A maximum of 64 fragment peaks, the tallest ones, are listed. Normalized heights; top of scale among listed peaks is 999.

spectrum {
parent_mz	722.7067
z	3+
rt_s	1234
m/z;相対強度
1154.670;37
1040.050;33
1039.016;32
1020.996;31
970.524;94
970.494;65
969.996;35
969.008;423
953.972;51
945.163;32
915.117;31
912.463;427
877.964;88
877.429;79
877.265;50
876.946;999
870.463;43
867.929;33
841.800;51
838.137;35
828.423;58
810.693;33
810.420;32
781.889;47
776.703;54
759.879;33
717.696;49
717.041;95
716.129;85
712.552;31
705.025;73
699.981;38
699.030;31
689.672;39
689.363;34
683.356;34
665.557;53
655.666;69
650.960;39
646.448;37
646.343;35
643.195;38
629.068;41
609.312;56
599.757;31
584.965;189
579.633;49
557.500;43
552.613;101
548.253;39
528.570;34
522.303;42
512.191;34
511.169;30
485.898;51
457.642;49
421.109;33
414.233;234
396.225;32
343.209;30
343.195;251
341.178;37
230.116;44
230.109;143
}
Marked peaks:
522.303  y9++
759.879  y13++
828.423  y14++ +H
876.946  y15++ +P
912.463  y16++ +A
969.008  y17++ +L
646.343  y17+++
230.116  b2 +TQ
343.195  b3 +L
414.233  b4 +A
1039.016  b18++
870.463  y8-NH3
867.929  y15-H2O++
396.225  b4-H2O
717.041  precursor-NH3+++
Putative peptide: TQLAPHSEQMRESLAQRLA
Certainty: fairly confident, 90%
Elemental formula: C90H152N30O30S
Precursor error: -1.3 ppm
Bonds covered: 7 of 18
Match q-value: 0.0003
From protein: Apolipoprotein A-I (Apoa1, Q00623)
Location: 184-202
Measured neutral mass: 2165.098 Da
Residues the ladder does not order: T1-Q2, S7-M10, R11-L18

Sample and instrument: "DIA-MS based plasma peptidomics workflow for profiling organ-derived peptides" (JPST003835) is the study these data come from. The sample comes from Mus musculus. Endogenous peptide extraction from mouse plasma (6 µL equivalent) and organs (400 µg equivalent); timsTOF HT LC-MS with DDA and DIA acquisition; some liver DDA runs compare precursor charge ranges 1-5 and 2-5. The sample: material: kidney; extract: endogenous peptide extract. There was no protease digestion in this experiment. These spectra were measured on timsTOF HT.